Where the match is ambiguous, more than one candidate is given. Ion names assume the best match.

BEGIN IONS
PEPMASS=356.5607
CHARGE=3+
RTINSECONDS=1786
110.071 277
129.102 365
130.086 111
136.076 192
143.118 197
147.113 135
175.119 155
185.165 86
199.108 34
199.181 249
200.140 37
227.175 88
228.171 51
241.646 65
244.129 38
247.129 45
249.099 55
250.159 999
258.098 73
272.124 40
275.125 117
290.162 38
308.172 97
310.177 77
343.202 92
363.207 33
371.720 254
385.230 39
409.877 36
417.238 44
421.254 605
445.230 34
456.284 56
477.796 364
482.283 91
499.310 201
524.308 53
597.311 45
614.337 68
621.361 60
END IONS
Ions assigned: 175.119 (y1), 499.310 (y4), 250.159 (y4++), 614.337 (y5), 371.720 (y6++), 421.254 (y7++), 477.796 (y8++), 227.175 (b2), 385.230 (y3-NH3), 482.283 (y4-NH3), 241.646 (y4-NH3++), 597.311 (y5-NH3), 363.207 (y6-NH3++), 199.181 (a2), 228.171 (int VK), 244.129 (int KD), 456.284 (int LVKD)
Sequence: LLVKDPARR
Certainty: 99%
Theoretical neutral mass: 1066.6611 Da
Matched intensity: 60%
Backbone bonds with an ion: 6 of 8
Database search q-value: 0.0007
Measured neutral mass: 1066.660 Da
Order not shown by the fragments: P6-R8
Another precursor seems to contribute: GLHHPTLYK (3+), giving 147.113 (y1), 308.172 (b3), 310.177 (y2), 445.230 (b4), 524.308 (y4), 621.361 (y5)

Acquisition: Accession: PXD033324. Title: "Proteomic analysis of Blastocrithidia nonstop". Sample details: organism: Blastocrithidia nonstop; strain: p57; material: cells; extract: tryptic peptides (FASP). The protein sample was treated with trypsin for digestion. Fragment spectra were generated by HCD and measured on LTQ Orbitrap Elite.